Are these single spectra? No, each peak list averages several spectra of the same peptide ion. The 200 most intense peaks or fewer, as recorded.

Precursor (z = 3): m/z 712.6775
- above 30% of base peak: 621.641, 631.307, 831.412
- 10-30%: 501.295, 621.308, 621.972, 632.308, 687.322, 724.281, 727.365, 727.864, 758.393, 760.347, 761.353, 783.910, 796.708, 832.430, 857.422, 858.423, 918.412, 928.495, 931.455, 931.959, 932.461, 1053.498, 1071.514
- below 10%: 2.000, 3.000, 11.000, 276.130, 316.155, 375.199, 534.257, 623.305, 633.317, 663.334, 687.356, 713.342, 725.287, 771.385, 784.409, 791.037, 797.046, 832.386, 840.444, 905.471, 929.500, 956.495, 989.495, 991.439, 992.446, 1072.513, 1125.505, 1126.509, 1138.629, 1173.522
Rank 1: VLQC[+57.0215]WGIVDFSAEPSGSGAR
Reliability: high, 90%
Elemental formula: C93H142N26O30S
Calculated mass: 2135.0106 Da
Share of listed intensity explained: 40%
Order taken from the database: V1-W5, G6-I7, S11-A12, S15-R20
Peak identities: 316.155 (y7²⁺), 534.257 (y6), 631.307 (y7), 632.308 (y7 M+1), 633.317 (y7 M+2), 687.322 (b5), 760.347 (y8), 761.353 (y8 M+1), 857.422 (b7), 858.423 (b7 M+1), 918.412 (y10), 928.495 (a8), 929.500 (a8 M+1), 956.495 (b8), 1053.498 (b9-H2O), 1071.514 (b9), 1072.513 (b9 M+1)

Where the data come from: The sample was obtained from Zea mays. Fragmentation was carried out by CID.